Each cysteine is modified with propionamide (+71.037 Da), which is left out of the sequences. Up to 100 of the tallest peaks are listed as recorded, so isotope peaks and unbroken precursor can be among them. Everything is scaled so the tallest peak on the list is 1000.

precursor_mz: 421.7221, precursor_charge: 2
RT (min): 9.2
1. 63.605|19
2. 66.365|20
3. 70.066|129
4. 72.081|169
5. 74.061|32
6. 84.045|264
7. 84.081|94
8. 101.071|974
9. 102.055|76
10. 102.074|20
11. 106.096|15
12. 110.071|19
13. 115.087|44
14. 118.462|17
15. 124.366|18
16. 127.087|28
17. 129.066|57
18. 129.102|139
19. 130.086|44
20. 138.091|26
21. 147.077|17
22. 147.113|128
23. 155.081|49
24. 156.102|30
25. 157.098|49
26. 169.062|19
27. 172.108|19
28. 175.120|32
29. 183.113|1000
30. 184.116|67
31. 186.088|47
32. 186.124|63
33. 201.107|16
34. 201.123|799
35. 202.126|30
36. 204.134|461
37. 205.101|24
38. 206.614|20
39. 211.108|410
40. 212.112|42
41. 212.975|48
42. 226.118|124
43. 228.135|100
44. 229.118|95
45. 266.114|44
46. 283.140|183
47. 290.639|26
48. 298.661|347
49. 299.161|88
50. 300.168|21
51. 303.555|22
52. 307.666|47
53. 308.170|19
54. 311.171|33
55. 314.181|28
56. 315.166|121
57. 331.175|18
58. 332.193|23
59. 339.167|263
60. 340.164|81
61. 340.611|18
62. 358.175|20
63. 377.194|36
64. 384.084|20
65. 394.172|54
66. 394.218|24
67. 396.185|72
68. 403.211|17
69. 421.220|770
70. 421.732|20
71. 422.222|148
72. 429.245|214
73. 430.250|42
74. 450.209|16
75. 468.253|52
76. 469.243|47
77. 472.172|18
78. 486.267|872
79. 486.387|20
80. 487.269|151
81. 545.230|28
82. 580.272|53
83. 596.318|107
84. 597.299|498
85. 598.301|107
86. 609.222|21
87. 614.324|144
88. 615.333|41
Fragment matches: 101.071 imm Q, 486.267 y5, 201.123 a2, 597.299 y6-NH3, 204.134 y2, 211.108 b2-H2O, 84.045 imm E-H2O, 339.167 b3-H2O, 429.245 y4, 283.140 int QGP, 72.081 imm V, 487.269 y5 isotope, 614.324 y6, 129.102 y1-H2O, 70.066 imm P, 147.113 y1, 226.118 int PQ, 315.166 y3-NH3, 598.301 y6-NH3 isotope, 228.135 int VQ, 229.118 b2, 84.081 imm K-NH3, 340.164 int GPQG, 102.055 a1, 396.185 b4-H2O, 186.124 y2-H2O, 155.081 int GP, 469.243 y5-NH3, 186.088 int QG, 307.666 y6 2+, 130.086 y1-NH3, 430.250 y4 isotope, 212.112 b2-H2O isotope, 615.333 y6 isotope, 202.126 a2 isotope, 314.181 y3-H2O, 127.087 int GP-CO, 332.193 y3, 102.074 imm Q isotope, 206.614 y4-NH3 2+, 308.170 y6 2+ isotope
Candidate sequences: {"EVQGPQGK": 0.99}
Mods: none; Elemental formula: C35H59N11O13; Calculated mass: 841.4294 Da; Matched intensity: 67%; Backbone bonds with an ion: 6 of 7; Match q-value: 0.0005; Protein match: Vitamin K epoxide reductase complex subunit 1 (VKORC1, Q6B4J2); Protein positions: 152-159; Organism: Bos taurus; Measured neutral mass: 841.430 Da

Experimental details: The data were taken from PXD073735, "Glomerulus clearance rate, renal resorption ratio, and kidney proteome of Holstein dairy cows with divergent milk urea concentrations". The sample is from Bos taurus. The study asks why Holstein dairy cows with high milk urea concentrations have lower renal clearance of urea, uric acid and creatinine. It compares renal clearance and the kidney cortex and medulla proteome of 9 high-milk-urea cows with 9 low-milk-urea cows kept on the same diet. Conditions of this sample: strain: German Holstein; material: kidney cortex and medulla; medium: total mixed ration, 15% crude protein. The enzyme used for digestion was trypsin. Instrument: Q Exactive HF.